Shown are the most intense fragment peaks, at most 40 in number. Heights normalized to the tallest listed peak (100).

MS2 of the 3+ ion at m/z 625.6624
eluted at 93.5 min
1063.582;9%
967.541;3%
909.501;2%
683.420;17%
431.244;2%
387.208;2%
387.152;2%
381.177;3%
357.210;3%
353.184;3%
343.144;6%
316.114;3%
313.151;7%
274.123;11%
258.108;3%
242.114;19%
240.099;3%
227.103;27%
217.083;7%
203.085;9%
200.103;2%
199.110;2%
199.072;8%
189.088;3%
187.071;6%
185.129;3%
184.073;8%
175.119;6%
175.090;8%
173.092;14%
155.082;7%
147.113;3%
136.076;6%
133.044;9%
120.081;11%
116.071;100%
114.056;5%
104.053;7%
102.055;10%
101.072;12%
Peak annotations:
ion	m/z
y1 +R	175.119
y6	683.420
y8 +PE	909.501
y10 +PG	1063.582
b1 +[+42.0106]-A	114.056
b2 +Q	242.114
b3 +A	313.151
Imm-Q	101.072
Imm-E	102.055
Suggested sequence: [+42.0106]-AQAGEEALPGPEPAVQIR
How sure: fairly high, 90%
Other contenders: none found
PTMs: acetylation on the N-terminus
Explained intensity: 24%
Bond coverage: 7 of 17
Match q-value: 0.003
Species: Felis catus

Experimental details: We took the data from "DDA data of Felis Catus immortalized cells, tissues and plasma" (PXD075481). The origin of the sample is Felis catus. The protease used was trypsin. Mass spectrometer Q Exactive HF, fragmentation HCD.